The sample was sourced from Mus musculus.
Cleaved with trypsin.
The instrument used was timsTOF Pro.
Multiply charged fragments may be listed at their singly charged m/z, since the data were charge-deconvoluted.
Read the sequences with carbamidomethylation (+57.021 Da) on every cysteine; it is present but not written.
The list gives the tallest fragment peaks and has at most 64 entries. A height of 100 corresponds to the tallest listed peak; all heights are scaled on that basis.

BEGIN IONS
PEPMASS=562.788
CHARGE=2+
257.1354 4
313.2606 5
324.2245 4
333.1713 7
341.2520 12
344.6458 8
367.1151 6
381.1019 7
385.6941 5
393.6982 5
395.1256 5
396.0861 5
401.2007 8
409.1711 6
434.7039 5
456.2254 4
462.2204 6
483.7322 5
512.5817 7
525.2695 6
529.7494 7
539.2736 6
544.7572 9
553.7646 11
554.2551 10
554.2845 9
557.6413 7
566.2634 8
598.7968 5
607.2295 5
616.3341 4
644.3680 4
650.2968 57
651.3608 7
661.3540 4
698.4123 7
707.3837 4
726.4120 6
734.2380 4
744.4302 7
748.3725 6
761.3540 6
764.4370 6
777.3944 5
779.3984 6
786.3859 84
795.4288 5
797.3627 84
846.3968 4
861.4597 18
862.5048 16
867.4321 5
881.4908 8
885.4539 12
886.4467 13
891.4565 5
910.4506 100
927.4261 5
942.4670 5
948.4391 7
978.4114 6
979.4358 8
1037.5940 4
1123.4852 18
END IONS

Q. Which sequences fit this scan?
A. TLLFTSEGEK
Chance of being right: 0.90

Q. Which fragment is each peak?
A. 333.17: y3; 462.22: y4; 554.28: precursor-NH3 2+; 650.30: y6; 797.36: y7; 910.45: y8